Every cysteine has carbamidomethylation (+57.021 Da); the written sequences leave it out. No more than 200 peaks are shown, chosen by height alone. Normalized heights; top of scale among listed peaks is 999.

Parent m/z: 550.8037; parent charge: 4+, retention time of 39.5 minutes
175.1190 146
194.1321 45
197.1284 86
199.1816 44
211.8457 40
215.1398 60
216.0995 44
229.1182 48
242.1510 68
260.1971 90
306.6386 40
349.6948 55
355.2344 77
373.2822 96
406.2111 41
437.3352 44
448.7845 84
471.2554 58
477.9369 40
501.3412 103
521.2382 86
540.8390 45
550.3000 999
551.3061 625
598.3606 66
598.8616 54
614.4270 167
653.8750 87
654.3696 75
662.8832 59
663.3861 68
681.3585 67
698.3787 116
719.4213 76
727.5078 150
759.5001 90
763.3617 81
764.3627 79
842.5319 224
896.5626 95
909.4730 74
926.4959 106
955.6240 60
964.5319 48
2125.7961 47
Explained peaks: y2 260.1971, y7 759.5001, y8 896.5626, y8^2+ 448.7845, y10^2+ 540.8390, y11^2+ 598.3606, y12^2+ 662.8832, y13^2+ 719.4213, b3 406.2111, b4 521.2382, b6 763.3617, y12-H2O^2+ 653.8750, y11^2+ isotope 598.8616, y12^2+ isotope 663.3861, b6 isotope 764.3627
Hits: {"YNKDIEIEDAIHTAILTLK": "98%"}
Modified residues: none
Formula: C99H162N24O32
Monoisotopic mass: 2199.1787 Da
Mass error: +3.2 ppm
Share of listed intensity explained: 22%
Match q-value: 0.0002
Probably mixed in: IKDNLNLDLIQIIK/3 at m/z 551.67, with y3 373.2822, b4 471.2554, y4 501.3412, y5 614.4270, y6 727.5078, b8 926.4959, y8 955.6240

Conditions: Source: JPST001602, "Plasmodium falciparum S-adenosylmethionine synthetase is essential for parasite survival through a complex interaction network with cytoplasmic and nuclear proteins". Conditions of this sample: organism: Plasmodium falciparum; strain: NF54; extract: streptavidin pull-down of biotinylated proteins; method: nanoLC-MS/MS Orbitrap Exploris 480 DDA positive mode. Protease: trypsin. Tandem mass spectra were obtained by HCD.